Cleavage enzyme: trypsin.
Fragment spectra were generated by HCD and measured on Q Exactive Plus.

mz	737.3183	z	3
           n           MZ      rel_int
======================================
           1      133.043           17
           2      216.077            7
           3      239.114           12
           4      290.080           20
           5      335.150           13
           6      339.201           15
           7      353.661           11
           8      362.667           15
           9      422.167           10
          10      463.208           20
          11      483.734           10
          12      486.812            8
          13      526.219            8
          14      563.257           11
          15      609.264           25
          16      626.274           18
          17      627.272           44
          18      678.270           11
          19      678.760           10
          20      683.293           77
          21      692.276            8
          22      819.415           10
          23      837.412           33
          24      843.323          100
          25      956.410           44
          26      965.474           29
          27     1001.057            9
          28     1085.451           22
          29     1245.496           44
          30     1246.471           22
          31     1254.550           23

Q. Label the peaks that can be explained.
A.
y2 +C[Carbamidomethyl]R	335.150
y3 +Q	463.208
y4 +Y	626.274
y5 +G	683.293
y6 +C[Carbamidomethyl]	843.323
y6(2+)	422.167
y7 +I	956.410
y8 +E	1085.451
y9 +C[Carbamidomethyl]	1245.496
b2 +TH	239.114
b5 +TGE	526.219
b6 +T	627.272
b7(2+) +P	362.667
b8 +L	837.412
b9 +Q	965.474
b10(2+) +C[Carbamidomethyl]	563.257
b11 +E	1254.550
y10-H2O(2+)	678.270
y10-NH3(2+)	678.760
b6-H2O	609.264
b7-H2O(2+)	353.661
internal C[Carbamidomethyl]E	290.080
internal PLQ	339.201
immonium C(cam)	133.043

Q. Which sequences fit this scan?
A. THTGETPLQC[Carbamidomethyl]EIC[Carbamidomethyl]GYQC[Carbamidomethyl]R (secure, 99%)

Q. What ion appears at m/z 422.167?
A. Assignment for m/z 422.167: y6(2+), i.e. the last 6 residues (CGYQCR), charge 2+.

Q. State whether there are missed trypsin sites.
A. Count: 0.